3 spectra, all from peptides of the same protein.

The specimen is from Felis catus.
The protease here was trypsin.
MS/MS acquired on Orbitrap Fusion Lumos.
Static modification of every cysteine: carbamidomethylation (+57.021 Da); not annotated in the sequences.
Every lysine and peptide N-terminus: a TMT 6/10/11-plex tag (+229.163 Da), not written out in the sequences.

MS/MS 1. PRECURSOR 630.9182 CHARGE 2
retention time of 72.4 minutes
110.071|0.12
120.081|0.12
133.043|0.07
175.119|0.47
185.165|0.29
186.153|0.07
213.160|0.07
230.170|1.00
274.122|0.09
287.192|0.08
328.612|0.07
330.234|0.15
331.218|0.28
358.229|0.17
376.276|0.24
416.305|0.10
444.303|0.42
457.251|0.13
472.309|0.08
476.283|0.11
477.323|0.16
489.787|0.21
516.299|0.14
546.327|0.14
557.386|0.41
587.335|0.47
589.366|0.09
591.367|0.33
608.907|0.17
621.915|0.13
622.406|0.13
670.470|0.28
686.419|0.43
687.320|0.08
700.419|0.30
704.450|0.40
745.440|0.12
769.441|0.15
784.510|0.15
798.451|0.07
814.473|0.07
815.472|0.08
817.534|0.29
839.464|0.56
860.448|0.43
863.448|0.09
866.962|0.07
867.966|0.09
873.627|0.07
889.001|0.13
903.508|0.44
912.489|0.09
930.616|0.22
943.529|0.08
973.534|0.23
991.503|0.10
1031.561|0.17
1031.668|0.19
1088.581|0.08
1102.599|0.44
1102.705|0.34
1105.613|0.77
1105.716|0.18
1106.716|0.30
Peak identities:
cleaved tag: 230.17
b2+: 444.30
b3+: 557.39
y4+: 704.45
y3+: 591.37
y5+: 817.53
b1+: 331.22
b4+: 670.47
y1+: 376.28
y6+: 930.62
y2+: 477.32
b5+: 784.51
prec-H2O++: 621.92
prec-NH3++: 622.41
a2+: 416.31
Sequence: TILLNTK
Assignment confidence: secure, 99%

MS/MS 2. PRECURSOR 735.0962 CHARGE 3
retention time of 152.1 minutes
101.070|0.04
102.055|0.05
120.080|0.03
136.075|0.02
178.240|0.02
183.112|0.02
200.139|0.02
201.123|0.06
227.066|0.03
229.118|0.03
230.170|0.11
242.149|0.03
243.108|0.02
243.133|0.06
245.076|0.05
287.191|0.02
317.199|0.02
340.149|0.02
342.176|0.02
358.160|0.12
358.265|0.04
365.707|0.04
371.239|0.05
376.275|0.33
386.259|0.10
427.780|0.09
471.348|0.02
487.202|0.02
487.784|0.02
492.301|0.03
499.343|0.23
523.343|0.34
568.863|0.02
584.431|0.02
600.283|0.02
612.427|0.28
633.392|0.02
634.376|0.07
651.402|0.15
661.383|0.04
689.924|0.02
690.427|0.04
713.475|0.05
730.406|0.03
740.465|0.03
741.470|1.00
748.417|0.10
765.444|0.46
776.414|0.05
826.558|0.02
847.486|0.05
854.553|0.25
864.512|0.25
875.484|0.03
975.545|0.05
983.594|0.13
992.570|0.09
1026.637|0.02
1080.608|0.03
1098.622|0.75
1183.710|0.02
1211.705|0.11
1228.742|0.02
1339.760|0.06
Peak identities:
b5+: 741.47
b8+: 1098.62
y4+: 765.44
y2+: 523.34
y1+: 376.28
b4+: 612.43
b6+: 854.55
y5+: 864.51
b3+: 499.34
y3+: 651.40
b7+: 983.59
IED internal: 358.16
b9+: 1211.71
cleaved tag: 230.17
y4-NH3+: 748.42
b2+: 386.26
y6+: 992.57
y3-NH3+: 634.38
b10+: 1339.76
DL-CO internal: 201.12
LE internal: 243.13
a5+: 713.48
y5-NH3+: 847.49
ED internal: 245.08
y6-NH3+: 975.55
E immonium: 102.06
Q immonium: 101.07
a2+: 358.27
ED-H2O internal: 227.07
DL internal: 229.12
F immonium: 120.08
b8-H2O+: 1080.61
LQ internal: 242.15
QVN internal: 342.18
NQ internal: 243.11
a9+: 1183.71
a6+: 826.56
EIED internal: 487.20
y3-H2O+: 633.39
a3+: 471.35
IED-H2O internal: 340.15
a4+: 584.43
b1+: 287.19
Sequence: GVLLEIEDLQVNQFK
Assignment confidence: secure, 99%

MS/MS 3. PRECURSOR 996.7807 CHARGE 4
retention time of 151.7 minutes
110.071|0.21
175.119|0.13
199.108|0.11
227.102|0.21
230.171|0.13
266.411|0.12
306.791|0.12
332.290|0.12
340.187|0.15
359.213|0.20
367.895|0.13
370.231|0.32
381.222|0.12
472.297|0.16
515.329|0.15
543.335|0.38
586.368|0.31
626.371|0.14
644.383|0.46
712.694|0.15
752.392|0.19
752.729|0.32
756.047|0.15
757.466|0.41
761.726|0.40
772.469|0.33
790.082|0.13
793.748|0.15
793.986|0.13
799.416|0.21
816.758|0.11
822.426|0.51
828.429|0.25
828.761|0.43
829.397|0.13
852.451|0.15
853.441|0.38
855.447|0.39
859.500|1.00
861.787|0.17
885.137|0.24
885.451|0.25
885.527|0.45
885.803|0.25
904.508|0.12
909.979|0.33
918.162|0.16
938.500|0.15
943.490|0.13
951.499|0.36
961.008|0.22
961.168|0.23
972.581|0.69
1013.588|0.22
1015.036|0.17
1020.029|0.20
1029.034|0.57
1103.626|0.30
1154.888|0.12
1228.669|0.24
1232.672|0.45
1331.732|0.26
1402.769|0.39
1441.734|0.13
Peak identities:
y8+: 859.50
y9+: 972.58
b16++: 1029.03
b4+: 644.38
y11+: 1232.67
b6+: 885.53
b20+++ isotope: 828.76
b5+: 757.47
b18+++: 761.73
y13+: 1402.77
b13++: 853.44
b3+: 543.34
b15-H2O++: 951.50
b14++: 909.98
y7+: 772.47
y5+: 586.37
y10+: 1103.63
y12+: 1331.73
b20+++: 828.43
b22+++: 885.14
b9+: 1228.67
b24+++: 961.17
b7+: 1013.59
H immonium: 110.07
b19+++: 799.42
PE internal: 227.10
b1+: 359.21
b16-H2O++: 1020.03
b23+++: 918.16
b2+: 472.30
y4+: 515.33
PEL internal: 340.19
b4-H2O+: 626.37
cleaved tag: 230.17
y1+: 175.12
PE-CO internal: 199.11
Sequence: ELATLQQQSPEHNLTHPELSVAVEMLSSVALINR
Assignment confidence: secure, 99%

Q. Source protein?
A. IQ motif containing GTPase activating protein 1 (IQGAP1, A0ABI7Y4J9).